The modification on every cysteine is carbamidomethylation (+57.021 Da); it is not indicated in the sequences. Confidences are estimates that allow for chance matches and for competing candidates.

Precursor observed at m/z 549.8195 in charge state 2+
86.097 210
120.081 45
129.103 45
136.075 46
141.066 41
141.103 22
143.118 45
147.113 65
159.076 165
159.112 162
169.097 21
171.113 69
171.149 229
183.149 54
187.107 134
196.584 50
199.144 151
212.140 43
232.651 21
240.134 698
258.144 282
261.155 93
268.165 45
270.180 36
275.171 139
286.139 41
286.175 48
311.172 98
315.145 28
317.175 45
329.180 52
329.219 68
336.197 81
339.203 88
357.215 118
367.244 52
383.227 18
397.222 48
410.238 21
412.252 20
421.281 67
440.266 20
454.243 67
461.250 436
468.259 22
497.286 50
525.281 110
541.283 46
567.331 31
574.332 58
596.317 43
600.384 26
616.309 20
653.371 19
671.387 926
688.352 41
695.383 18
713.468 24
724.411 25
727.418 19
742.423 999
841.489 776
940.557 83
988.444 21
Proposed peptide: ASVVAPIWGAK [0.99]
Modified residues: none; Molecular formula: C52H83N13O13; Precursor error: +1.0 ppm; Intensity explained: 85%; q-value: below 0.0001; From protein: K Homology domain-containing protein (SMACR_06322, A0A8S9A2Y0); Residues: 80-90; Taxon: Sordaria macrospora; Neutral mass: 1097.624 Da
Marked peaks: 147.113 = y1, 275.171 = y3, 461.250 = y4, 574.332 = y5, 671.387 = y6, 336.197 = y6^2, 742.423 = y7, 841.489 = y8, 940.557 = y9, 159.076 = b2, 258.144 = b3, 357.215 = b4, 129.103 = y1-H2O, 141.066 = b2-H2O, 240.134 = b3-H2O, 339.203 = b4-H2O, 410.238 = b5-H2O, 329.219 = a4, 141.103 = AP-CO internal, 143.118 = VA-CO internal, 159.112 = SV-CO internal, 169.097 = AP internal, 171.113 = VA internal, 171.149 = VV-CO internal, 187.107 = SV internal, 199.144 = VV internal, 268.165 = VAP internal, 270.180 = VVA internal, 286.175 = SVV internal, 315.145 = WGA internal, 397.222 = PIW internal, 454.243 = PIWG internal, 468.259 = APIW internal, 525.281 = PIWGA internal, 86.097 = imm L/I

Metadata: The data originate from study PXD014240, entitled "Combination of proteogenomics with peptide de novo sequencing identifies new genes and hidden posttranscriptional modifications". The material is from Sordaria macrospora. Conditions of this sample: strain: R19027 (wild type); genotype: wild type; genome: PRJNA391581; material: mycelium; time: 7 days; medium: BMM liquid medium; method: trypsin digestion, pH 8. Protease used: trypsin.